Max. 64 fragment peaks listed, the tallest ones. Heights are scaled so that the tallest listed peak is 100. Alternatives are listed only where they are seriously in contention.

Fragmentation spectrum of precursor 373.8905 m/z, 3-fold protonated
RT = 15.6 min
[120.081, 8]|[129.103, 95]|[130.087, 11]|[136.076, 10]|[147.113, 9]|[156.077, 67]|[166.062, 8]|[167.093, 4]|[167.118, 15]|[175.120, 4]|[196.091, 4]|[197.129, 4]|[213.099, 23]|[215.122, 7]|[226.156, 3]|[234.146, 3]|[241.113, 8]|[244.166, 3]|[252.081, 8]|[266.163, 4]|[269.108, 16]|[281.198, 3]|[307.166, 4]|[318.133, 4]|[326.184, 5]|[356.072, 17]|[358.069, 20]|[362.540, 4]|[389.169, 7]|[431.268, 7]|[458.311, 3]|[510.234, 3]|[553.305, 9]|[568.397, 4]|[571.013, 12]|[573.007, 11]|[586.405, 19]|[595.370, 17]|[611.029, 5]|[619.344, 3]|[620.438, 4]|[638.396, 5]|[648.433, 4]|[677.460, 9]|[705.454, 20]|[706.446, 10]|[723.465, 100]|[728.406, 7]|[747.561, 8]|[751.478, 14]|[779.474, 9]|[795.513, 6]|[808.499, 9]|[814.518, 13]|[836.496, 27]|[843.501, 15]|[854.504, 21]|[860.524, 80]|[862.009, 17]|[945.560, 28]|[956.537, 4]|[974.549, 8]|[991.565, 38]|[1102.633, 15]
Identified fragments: 156.077 is y1; 213.099 is y2; 326.184 is y3; 553.305 is int MHKR; 595.370 is y5; 723.465 is y6; 843.501 is y7-NH3; 860.524 is y7; 991.565 is y8
Likeliest peptide: KMHKRILGH
Posterior probability: 99%
Elemental formula: C49H86N18O10S; Precursor mass error: +0.2 ppm; Intensity explained: 38%; Backbone bonds with an ion: 7 of 8; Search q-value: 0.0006; Neutral mass: 1118.650 Da; Order taken from the database: R5-I6

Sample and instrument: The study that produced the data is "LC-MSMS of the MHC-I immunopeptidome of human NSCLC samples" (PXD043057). The sample is from Homo sapiens. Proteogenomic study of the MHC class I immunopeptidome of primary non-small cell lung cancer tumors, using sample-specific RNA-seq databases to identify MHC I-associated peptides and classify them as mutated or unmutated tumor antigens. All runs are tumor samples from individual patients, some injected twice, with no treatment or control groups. The sample: material: lung tumor tissue; clinical group: non-small cell lung carcinoma; extract: MHC class I immunoprecipitation (W6/32), eluted peptides. The analysis was done without digesting the sample with a protease. MS/MS acquired on orbitrap.